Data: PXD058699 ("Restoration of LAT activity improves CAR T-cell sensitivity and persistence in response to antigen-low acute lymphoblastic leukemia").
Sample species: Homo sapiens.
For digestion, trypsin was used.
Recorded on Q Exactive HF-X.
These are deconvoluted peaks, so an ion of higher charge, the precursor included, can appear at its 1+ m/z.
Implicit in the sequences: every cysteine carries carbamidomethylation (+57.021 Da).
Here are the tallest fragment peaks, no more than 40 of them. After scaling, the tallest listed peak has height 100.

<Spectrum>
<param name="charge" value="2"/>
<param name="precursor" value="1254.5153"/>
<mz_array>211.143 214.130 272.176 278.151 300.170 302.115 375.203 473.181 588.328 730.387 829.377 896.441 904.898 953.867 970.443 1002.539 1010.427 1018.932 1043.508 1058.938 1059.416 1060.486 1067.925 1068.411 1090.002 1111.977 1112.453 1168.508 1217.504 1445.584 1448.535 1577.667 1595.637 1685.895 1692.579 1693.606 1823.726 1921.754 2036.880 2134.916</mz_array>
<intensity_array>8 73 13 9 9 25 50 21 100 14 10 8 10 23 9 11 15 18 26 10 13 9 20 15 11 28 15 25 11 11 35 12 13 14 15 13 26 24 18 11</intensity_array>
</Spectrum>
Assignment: GRPPPT(+79.97)PLFGDDDDDDDIDWLG
P(correct): 90%
Modified residues: phosphorylation on T6; Molecular formula: C106H151N26O43P; Theoretical neutral mass: 2507.0166 Da; Precursor error: -0.2 ppm; Share of listed intensity explained: 36%; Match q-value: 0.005; Organism: Homo sapiens; Residues whose order the peaks leave open: G1-R2, P3-L8, G10-D19, W20-G22
Fragment ions:
- 214.130: b2
- 375.203: y3
- 473.181: internal PPPT(+79.97)
- 588.328: b6-H3PO4
- 896.441: b8
- 1043.508: b9
- 1217.504: y21-NH3++